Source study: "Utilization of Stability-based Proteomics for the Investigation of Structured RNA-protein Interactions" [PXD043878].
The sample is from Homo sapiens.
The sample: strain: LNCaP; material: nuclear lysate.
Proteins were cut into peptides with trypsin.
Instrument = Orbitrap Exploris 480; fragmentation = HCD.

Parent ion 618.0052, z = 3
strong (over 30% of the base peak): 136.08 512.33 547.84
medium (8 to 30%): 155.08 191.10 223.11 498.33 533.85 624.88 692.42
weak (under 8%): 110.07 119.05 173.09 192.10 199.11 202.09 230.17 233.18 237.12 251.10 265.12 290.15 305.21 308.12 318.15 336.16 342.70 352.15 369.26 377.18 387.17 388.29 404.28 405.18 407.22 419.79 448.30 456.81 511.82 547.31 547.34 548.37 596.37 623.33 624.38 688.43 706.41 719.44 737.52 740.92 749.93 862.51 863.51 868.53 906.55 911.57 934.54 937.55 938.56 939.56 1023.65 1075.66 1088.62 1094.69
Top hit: [TMTpro]-K[TMTpro]TGQAPGYSYTA (0.99)
Modifications: a TMTpro tag on the N-terminus and a TMTpro tag on K1 | Molecular formula: C71[13C]14H132N16[15N]4O25 | Calculated mass: 1851.0024 Da | Share of listed intensity explained: 69% | Cleavages seen: 10 of 11 | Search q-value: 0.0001 | Source protein: Cytochrome c (CYCS, P99999) | Position in protein: 40-51 | Organism: Homo sapiens | Precursor neutral mass: 1850.994 Da | Order not fixed by the main ion series: T11-A12
Peaks accounted for:
191.10	y2
737.52	b1
369.26	b1^2
419.79	b2^2
448.30	b3^2
1023.65	b4
512.33	b4^2
1094.69	b5
547.84	b5^2
596.37	b6^2
624.88	b7^2
706.41	b8^2
749.93	b9^2
173.09	y2-18
336.16	y3-18
740.92	b9-18^2
155.08	PG internal
223.11	YS-28 internal
237.12	YT-28 internal
251.10	YS internal
265.12	YT internal
308.12	GYS internal
318.15	PGY internal
352.15	SYT internal
405.18	PGYS internal
136.08	Y immonium
305.21	cleaved tag